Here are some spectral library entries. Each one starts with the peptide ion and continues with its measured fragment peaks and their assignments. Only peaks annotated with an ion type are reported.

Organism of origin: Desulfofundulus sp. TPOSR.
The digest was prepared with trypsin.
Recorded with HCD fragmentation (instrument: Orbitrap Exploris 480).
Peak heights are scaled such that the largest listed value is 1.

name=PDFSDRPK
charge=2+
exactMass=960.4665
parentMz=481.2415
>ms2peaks
'112.088': 0.025 = imm R-NH3
'120.082': 0.069 = imm F
'129.103': 0.158 = y1-H2O
'147.113': 0.051 = y1
'185.093': 0.283 = a2
'213.088': 0.522 = b2
'226.156': 0.036 = y2-H2O
'244.168': 0.037 = y2
'350.134': 0.025 = internal-DFS
'360.156': 0.039 = b3
'375.202': 0.063 = y6++
'400.268': 0.188 = y3
'506.236': 0.034 = internal-FSDR
'515.295': 0.222 = y4
'602.328': 0.386 = y5
'731.382': 0.037 = y6-H2O
'749.398': 0.842 = y6
'846.417': 0.087 = y7-H2O
'847.401': 0.082 = y7-NH3
'864.425': 1.000 = y7
END
Confidence: 99%

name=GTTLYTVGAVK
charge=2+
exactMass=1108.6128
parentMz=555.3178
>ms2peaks
'129.103': 0.146 = y1-H2O
'130.087': 0.046 = y1-NH3
'131.082': 0.097 = a2
'136.076': 0.116 = imm Y
'141.067': 0.050 = b2-H2O
'147.113': 0.092 = y1
'159.077': 0.087 = b2
'173.129': 0.105 = internal-TV-CO
'183.114': 0.015 = internal-TV-H2O
'187.145': 0.225 = internal-TL-CO
'197.130': 0.051 = internal-TL-H2O
'201.124': 0.038 = internal-TV
'215.140': 0.084 = internal-TL
'228.136': 0.048 = internal-VGA
'242.114': 0.377 = b3-H2O
'246.182': 0.071 = y2
'249.161': 0.039 = internal-LY-CO
'260.126': 0.063 = b3
'265.119': 0.018 = internal-YT
'277.156': 0.020 = internal-LY
'317.220': 0.040 = y3
'327.204': 0.049 = internal-VGAV
'329.183': 0.043 = internal-TVGA
'355.199': 0.066 = b4-H2O
'369.215': 0.022 = y7++
'374.241': 0.173 = y4
'416.751': 0.021 = y8-H2O++
'467.276': 0.060 = y9-H2O++
'473.311': 0.130 = y5
'546.305': 0.033 = p-H2O++
'546.805': 0.099 = p-NH3++
'574.359': 0.387 = y6
'719.408': 0.073 = y7-H2O
'737.422': 1.000 = y7
'832.495': 0.021 = y8-H2O
'850.507': 0.234 = y8
'951.553': 0.141 = y9
END
Confidence: 99%

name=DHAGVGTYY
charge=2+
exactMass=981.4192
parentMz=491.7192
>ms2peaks
'110.072': 0.056 = imm H
'136.076': 1.000 = imm Y
'182.082': 0.302 = y1
'209.105': 0.018 = internal-HA
'225.100': 0.015 = a2
'237.124': 0.020 = internal-TY-CO
'253.094': 0.118 = b2
'265.120': 0.020 = internal-TY
'324.131': 0.079 = b3
'345.146': 0.071 = y2
'381.154': 0.091 = b4
'452.229': 0.028 = a5
'480.222': 0.105 = b5
'537.239': 0.080 = b6
'610.301': 0.042 = a7
'620.282': 0.195 = b7-H2O
'638.290': 0.140 = b7
'773.362': 0.041 = a8
'783.338': 0.070 = b8-H2O
'801.354': 0.041 = b8
END
Confidence: 99%